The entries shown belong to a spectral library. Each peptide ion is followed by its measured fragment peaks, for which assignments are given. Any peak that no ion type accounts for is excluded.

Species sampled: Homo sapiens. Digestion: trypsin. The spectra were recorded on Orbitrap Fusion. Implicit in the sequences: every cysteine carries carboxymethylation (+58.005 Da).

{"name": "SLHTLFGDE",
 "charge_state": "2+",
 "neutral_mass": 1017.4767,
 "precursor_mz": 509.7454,
 "ions": [[102.054,0.20,"Imm-E"],[110.071,0.12,"Imm-H"],[120.080,0.29,"Imm-F"],[130.049,0.23,"y1-H2O"],[148.060,1.00,"y1"],[173.055,0.12,"int GD"],[201.122,0.05,"b2"],[239.113,0.09,"int HT"],[245.076,0.17,"y2-H2O"],[263.087,0.36,"y2"],[302.098,0.06,"y3-H2O"],[320.171,0.08,"b3-H2O"],[338.182,0.23,"b3"],[421.219,0.20,"b4-H2O"],[439.229,0.35,"b4"],[467.177,0.08,"y4"],[499.264,0.05,"int HTLF"],[524.318,0.10,"a5"],[534.303,0.37,"b5-H2O"],[552.313,0.29,"b5"],[681.370,0.15,"b6-H2O"],[699.382,0.17,"b6"],[738.392,0.07,"b7-H2O"],[756.403,0.14,"b7"],[853.421,0.08,"b8-H2O"],[871.429,0.23,"b8"]]}
Reliability: very high, 99%